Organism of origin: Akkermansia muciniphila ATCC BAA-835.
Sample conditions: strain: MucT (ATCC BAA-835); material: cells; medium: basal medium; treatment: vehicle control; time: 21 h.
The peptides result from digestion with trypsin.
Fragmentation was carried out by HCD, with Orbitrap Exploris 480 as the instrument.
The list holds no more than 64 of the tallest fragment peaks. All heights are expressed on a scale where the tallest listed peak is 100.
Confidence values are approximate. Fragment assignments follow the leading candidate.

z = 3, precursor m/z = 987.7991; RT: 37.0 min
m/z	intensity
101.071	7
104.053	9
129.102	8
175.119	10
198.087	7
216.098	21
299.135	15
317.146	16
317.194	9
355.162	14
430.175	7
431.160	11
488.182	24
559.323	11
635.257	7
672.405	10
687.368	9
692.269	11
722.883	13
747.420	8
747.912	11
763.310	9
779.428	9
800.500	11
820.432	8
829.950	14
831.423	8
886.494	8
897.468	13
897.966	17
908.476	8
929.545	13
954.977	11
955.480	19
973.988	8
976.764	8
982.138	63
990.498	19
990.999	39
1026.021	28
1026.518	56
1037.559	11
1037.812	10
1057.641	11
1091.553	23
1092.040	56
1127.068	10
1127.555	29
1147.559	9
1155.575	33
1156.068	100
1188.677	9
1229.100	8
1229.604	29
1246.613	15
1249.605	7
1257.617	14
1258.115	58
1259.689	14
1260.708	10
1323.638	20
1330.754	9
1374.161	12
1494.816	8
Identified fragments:
ion	m/z
a1	101.071
immonium M	104.053
y1	175.119
b2-18	198.087
b2	216.098
b3-18	299.135
b3	317.146
y3	317.194
b4-18	430.175
b4-17	431.160
b5-17	488.182
y5	559.323
b6-17	635.257
y6	672.405
b7-17	692.269
y13(2+)	747.420
b8-17	763.310
y7	800.500
y16(2+)	897.468
y16(2+) 13C	897.966
y8	929.545
y17(2+)	954.977
y17(2+) 13C	955.480
prec-17(3+)	982.138
y18(2+)	990.498
y18(2+) 13C	990.999
y19(2+)	1026.021
y19(2+) 13C	1026.518
y9	1057.641
y20(2+)	1091.553
y21(2+)	1127.068
y22(2+)	1155.575
y10	1188.677
y23(2+)	1229.100
y24(2+)	1257.617
y12	1330.754
Candidate: QSTMGFGAMAADNADYAAMKEKILEAAR
How sure: secure
PTMs: none; Molecular formula: C125H201N35O42S3; Theoretical neutral mass: 2960.3830 Da; Precursor mass error: -2.6 ppm; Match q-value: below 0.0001; Organism: Akkermansia muciniphila; Neutral mass: 2960.375 Da; Order not shown by the fragments: Q1-S2, N13-D15, L24-E25